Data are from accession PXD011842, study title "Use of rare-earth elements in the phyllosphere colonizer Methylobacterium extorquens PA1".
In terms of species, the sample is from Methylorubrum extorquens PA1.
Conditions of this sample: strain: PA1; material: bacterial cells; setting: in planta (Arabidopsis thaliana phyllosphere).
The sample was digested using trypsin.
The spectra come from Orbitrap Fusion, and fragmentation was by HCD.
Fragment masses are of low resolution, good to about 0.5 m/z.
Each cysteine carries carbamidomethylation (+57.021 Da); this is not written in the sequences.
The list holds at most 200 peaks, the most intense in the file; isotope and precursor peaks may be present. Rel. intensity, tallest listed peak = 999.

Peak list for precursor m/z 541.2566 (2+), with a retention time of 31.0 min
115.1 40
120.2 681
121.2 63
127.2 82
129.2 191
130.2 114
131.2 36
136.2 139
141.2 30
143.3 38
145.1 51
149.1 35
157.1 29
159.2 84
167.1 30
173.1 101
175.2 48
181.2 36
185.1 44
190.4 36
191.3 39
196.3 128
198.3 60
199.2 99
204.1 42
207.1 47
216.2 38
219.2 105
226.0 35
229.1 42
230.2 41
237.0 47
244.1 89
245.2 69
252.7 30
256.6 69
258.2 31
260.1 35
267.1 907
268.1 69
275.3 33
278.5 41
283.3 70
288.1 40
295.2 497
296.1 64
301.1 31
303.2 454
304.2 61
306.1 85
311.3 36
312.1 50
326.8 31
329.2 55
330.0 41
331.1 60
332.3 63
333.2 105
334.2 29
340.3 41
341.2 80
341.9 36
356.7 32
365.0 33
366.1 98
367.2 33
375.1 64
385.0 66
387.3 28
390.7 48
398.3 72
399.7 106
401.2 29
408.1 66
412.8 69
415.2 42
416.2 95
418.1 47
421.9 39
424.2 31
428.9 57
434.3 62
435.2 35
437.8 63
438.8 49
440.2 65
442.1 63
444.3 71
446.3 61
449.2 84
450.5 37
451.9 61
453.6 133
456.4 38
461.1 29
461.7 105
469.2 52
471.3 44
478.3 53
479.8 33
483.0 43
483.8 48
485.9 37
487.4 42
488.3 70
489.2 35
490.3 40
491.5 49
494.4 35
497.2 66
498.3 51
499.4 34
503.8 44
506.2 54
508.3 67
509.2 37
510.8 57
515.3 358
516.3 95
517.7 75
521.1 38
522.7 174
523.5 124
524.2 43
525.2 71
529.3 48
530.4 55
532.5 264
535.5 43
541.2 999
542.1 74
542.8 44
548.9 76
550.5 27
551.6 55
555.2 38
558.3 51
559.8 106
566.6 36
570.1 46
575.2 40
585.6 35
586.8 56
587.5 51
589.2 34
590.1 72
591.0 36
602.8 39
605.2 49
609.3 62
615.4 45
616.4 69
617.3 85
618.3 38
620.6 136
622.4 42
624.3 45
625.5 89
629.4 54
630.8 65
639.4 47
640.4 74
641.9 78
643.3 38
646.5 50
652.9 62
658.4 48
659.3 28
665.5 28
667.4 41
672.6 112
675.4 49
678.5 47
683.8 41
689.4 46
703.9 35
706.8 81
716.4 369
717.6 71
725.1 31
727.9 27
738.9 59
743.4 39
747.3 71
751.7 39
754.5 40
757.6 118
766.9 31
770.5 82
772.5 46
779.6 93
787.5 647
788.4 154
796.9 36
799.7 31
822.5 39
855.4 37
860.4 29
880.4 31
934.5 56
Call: FFASNPDQR, probability 0.99
PTMs: none
Monoisotopic mass: 1080.4989 Da
From protein: Trehalose-6-phosphate synthase (otsA, A0A1S1P7S5)
Location: 284-292
Species: Methylorubrum extorquens
Precursor neutral mass: 1080.499 Da
Order not fixed by the main ion series: S4-N5, P6-D7
Fragment assignments:
  267.1 a2
  787.5 y7
  295.2 b2
  303.2 y2
  716.4 y6
  515.3 y4
  532.5 parent-H2O++
  788.4 y7 M+1
  366.1 b3
  516.3 y4 M+1
  717.6 y6 M+1
  934.5 y8
  175.2 y1
  367.2 b3 M+1